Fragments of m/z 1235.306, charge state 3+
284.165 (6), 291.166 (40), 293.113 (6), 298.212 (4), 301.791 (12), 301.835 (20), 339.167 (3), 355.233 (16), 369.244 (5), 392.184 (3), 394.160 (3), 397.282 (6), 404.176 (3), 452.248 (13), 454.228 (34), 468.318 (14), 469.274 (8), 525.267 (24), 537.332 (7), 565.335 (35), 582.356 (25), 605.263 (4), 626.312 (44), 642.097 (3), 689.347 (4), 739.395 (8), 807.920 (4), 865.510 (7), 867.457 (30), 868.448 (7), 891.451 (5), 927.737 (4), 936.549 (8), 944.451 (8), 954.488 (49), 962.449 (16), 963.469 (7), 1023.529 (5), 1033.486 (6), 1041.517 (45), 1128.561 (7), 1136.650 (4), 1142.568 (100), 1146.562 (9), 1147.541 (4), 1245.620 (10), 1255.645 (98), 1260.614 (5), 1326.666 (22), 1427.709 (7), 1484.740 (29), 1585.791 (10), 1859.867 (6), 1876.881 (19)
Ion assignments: {"291.17": "y3 +SGK", "454.23": "y4 +Y", "525.27": "y5 +A", "626.31": "y6 +T", "739.40": "y7 +L", "867.46": "y9 +GA", "954.49": "y10 +S", "1041.52": "y11 +S", "1142.57": "y12 +T", "1255.65": "y13 +I", "1326.67": "y14 +A", "1484.74": "y16 +GT", "1585.79": "y17 +T", "397.28": "b4", "468.32": "b5 +A", "582.36": "b6 +N", "865.51": "b9 +PSV", "936.55": "b10 +A", "1136.65": "b12 +SL", "565.34": "b6-NH3", "293.11": "YE internal", "298.21": "AII internal", "394.16": "YET internal"}
Candidate: VAIIANPSVASLYEDALVYETGTAITSSGALTAYSGK [very strong, 99%]
Mods: none
Formula: C165H263N39O57
Calculated monoisotopic mass: 3702.8880 Da
Matched intensity: 73%
Bond coverage: 19 of 36
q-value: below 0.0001
Protein match: Phosphoenolpyruvate carboxykinase (ATP) (SMACR_00695, A0A8S8ZZC0)
Organism: Sordaria macrospora
Neutral mass: 3702.896 Da
Order not shown by the fragments: V1-I4, P7-V9, S11-L12, Y13-E20, G22-T23, G29-A30, S35-K37

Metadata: Source organism: Sordaria macrospora. Sample conditions: strain: R19027 (wild type); genotype: wild type; genome: PRJNA391581; material: mycelium; time: 7 days; medium: BMM liquid medium; method: trypsin digestion, pH 8. The peptides result from digestion with trypsin.